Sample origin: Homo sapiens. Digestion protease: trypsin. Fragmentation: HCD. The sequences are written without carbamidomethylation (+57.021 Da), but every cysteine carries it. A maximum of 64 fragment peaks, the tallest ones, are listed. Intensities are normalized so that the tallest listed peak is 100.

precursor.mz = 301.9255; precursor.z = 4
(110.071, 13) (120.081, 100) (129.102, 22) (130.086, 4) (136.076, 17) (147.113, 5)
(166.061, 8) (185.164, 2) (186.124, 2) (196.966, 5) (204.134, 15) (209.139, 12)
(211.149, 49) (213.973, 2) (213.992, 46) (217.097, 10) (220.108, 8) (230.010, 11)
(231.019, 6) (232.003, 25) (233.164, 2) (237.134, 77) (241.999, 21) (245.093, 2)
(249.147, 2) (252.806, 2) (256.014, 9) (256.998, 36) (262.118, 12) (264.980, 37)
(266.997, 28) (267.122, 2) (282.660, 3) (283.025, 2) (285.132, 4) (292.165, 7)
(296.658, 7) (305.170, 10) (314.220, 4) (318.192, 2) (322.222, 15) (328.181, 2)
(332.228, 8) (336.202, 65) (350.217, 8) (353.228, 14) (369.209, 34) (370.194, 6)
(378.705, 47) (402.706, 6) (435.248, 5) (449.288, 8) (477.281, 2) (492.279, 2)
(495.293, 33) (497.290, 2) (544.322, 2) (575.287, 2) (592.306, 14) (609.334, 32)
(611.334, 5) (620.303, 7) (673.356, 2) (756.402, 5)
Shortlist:
- VHVIFNYKGK | 99%
Calculated monoisotopic mass: 1203.6764 Da | Precursor error: -2.9 ppm | Protein's organism: Homo sapiens | Measured neutral mass: 1203.673 Da | Residues whose order the peaks leave open: none
Explained peaks: 120.081 is immonium F; 237.134 is b2; 336.202 is b3; 378.705 is y6^2+; 369.209 is y9^3+; 495.293 is y4; 609.334 is y5; 129.102 is y1-18; 136.076 is immonium Y; 204.134 is y2; 592.306 is y5-17; 110.071 is immonium H; 262.118 is int FN; 209.139 is a2; 305.170 is y5^2+; 332.228 is y3; 350.217 is int HVI; 449.288 is b4; 296.658 is y5-17^2+; 292.165 is int YK; 370.194 is y6-17^2+; 756.402 is y6; 435.248 is y7^2+; 147.113 is y1; 130.086 is y1-17; 314.220 is y3-18; 492.279 is b8-18^2+; 186.124 is y2-18; 318.192 is b3-18; 477.281 is y4-18; 252.806 is y6^3+